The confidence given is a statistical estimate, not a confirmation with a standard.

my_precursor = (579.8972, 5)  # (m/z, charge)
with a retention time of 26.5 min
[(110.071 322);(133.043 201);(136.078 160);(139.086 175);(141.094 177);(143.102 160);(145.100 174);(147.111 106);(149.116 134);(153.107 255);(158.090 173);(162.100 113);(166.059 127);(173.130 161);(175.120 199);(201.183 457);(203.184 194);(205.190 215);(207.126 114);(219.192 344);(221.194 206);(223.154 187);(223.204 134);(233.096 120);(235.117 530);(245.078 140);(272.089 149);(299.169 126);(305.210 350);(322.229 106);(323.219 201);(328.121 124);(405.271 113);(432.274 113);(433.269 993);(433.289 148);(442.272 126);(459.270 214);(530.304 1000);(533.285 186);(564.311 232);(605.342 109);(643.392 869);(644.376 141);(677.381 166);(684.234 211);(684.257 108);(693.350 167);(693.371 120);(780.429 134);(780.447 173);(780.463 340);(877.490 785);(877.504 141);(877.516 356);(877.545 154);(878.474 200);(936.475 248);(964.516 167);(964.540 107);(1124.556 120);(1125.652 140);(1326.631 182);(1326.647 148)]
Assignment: (itraq8)-QMEK(itraq8)DETVSDC(cam)SPHIANIGR, probability 99%
Modified residues: an iTRAQ 8-plex tag on the N-terminus, an iTRAQ 8-plex tag on K4 and carbamidomethylation on C11; Chemical formula: C106[13C]14H199N35[15N]2O41S2; Monoisotopic mass: 2894.4476 Da; Intensity explained: 40%; Cleavages seen: 13 of 19; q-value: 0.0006; Protein match: F-actin-capping protein subunit beta (CAPZB, A0ABI7ZEQ1); Precursor neutral mass: 2894.450 Da
What each peak is:
m/z 110.071: Imm-H
m/z 133.043: Imm-C(cam)
m/z 158.090: y1-NH3
m/z 175.120: y1
m/z 299.169: internal IAN
m/z 405.271: a1
m/z 433.269: b1
m/z 459.270: y4
m/z 530.304: y5
m/z 533.285: internal PHIAN
m/z 564.311: b2
m/z 643.392: y6
m/z 677.381: internal EK(itraq8)D
m/z 693.350: b3
m/z 780.447: y7
m/z 877.504: y8
m/z 964.540: y9
m/z 1124.556: y10
m/z 1125.652: b4
m/z 1326.631: y12

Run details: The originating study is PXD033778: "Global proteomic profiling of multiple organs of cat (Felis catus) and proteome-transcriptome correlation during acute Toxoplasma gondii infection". Sample origin: Felis catus. enzyme=trypsin. Data acquired on TripleTOF 5600.